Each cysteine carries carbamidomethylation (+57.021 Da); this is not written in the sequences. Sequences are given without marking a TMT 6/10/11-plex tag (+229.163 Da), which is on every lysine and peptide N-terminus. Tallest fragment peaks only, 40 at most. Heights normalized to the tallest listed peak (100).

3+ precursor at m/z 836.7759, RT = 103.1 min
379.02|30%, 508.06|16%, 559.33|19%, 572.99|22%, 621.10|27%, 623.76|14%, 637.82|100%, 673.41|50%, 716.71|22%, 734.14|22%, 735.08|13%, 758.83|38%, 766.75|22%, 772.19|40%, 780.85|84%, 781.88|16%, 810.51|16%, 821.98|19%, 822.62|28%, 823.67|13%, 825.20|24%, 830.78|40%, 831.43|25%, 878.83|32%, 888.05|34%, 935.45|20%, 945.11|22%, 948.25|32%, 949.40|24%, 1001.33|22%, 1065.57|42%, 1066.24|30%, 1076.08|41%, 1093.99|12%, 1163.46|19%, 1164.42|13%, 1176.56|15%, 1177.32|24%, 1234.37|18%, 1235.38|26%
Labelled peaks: 379.02 -> y3, 508.06 -> y4, 621.10 -> y5, 734.14 -> y6, 948.25 -> y8, 1163.46 -> y10, 1234.37 -> y11, 637.82 -> b9++, 673.41 -> b10++, 716.71 -> b11++, 780.85 -> b12++, 888.05 -> b14++, 1001.33 -> b16++, 1065.57 -> b17++, 1093.99 -> b18++, 878.83 -> b14-H2O++, 935.45 -> b15-H2O++, 572.99 -> b8++ or y10-H2O++, 830.78 -> p-H2O+++, 735.08 -> y6 13C, 949.40 -> y8 13C, 1164.42 -> y10 13C
Candidates:
- ETREETGIEASQLTIIEGFR - 99%
Modified residues: only the fixed ones
Formula: C105[13C]4H179N28[15N]O38
Theoretical neutral mass: 2507.3070 Da
Intensity explained: 62%
Bonds covered: 9 of 19
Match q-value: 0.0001
Precursor neutral mass: 2507.306 Da

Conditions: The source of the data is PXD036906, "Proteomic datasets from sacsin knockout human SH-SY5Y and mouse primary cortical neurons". Origin (species): Mus musculus. The proteins underwent trypsin digestion. The spectra were recorded with CID fragmentation. Expect fragment mass errors of up to 0.5 m/z.